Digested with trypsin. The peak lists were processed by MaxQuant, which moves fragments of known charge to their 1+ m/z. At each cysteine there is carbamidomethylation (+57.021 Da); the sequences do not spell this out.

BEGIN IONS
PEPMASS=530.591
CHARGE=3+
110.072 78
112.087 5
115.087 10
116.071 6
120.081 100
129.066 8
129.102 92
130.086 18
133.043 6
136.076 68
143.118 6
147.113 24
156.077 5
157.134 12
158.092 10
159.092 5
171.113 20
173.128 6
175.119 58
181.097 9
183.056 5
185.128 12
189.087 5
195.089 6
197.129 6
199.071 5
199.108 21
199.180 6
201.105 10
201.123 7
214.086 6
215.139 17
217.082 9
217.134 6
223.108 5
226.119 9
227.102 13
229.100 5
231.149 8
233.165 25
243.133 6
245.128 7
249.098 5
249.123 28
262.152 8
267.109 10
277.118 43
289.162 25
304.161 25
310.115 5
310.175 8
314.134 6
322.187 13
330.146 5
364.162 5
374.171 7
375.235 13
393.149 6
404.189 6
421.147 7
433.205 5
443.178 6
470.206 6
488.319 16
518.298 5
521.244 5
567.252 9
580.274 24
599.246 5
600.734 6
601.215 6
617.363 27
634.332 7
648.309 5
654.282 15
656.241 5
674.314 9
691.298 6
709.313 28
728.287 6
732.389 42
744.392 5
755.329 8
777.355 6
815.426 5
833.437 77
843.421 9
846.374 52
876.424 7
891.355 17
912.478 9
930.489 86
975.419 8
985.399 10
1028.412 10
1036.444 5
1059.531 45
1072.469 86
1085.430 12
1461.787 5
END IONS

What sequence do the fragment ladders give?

Neutral mass 1588.751 Da (precursor m/z 530.591, 3+).

In the y series, reading runs from the C-terminus and begins at water plus a proton (19.018):
y1 175.119: +156.101 = R
y2 304.161: +129.042 = E
y3 433.205: +129.044 = E
y4 580.274: +147.069 = F
y5 709.313: +129.039 = E
y6 846.374: +137.061 = H
y7 975.419: +129.045 = E
y8 1072.469: +97.050 = P
From: last y ion; to: whole peptide (MH+); difference: 517.29 = residues not identified by this step

b series read N-terminus first; origin at a proton (1.007):
b? 518.298: +517.291 = residues not identified by this step
b? 744.392: +226.094 = perhaps E + P (order unknown)

What the steps support is [gap 517.291]PEHEFEER; they leave the rest open.

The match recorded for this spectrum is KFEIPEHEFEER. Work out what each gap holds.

The gap of 517.291 is KFEI, calculated 517.290.
The whole peptide comes to 1588.752 Da, against 1588.751 measured.

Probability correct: 99%
Peak identities:
ion	m/z
y1 +R	175.119
y2 +E	304.161
y3 +E	433.205
y4 +F	580.274
y5 +E	709.313
y6 +H	846.374
y7 +E	975.419
y8 +P	1072.469
b4	518.298
b6 +PE	744.392
y1-NH3	158.092
PEH internal	364.162
immonium H	110.072
immonium R-NH3	112.087
immonium F	120.081